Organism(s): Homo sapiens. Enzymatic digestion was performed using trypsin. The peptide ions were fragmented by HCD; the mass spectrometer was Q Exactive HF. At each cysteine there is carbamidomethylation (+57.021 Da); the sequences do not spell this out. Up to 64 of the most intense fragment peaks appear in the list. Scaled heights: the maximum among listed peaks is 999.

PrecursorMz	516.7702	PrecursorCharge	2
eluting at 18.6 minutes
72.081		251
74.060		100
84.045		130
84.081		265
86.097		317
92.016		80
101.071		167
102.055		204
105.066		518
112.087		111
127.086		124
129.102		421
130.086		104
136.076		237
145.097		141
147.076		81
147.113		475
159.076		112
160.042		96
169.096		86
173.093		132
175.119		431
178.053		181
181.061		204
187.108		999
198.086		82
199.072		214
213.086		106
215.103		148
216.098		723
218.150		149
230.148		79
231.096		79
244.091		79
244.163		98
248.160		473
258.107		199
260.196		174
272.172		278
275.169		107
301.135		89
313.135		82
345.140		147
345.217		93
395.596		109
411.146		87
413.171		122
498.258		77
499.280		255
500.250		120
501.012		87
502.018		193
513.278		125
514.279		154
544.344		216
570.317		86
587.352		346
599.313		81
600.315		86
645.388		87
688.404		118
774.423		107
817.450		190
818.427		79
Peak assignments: 74.060 [imm T], 84.045 [imm E-H2O], 84.081 [imm K-NH3], 101.071 [imm Q], 102.055 [imm E], 129.102 [y1-H2O], 130.086 [y1-NH3], 147.113 [y1], 198.086 [b2-H2O], 199.072 [b2-NH3], 216.098 [b2], 345.140 [b3], 587.352 [y5], 688.404 [y6], 817.450 [y7]
Best hit: SQETPATK[Carbamyl]K, 0.85
Theoretical neutral mass: 1031.5247 Da
Precursor error: +1.1 ppm
Explained intensity: 30%
Bonds covered: 4 of 8
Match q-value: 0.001
Protein: U1 small nuclear ribonucleoprotein A (SNRPA, P09012)
Observed mass: 1031.526 Da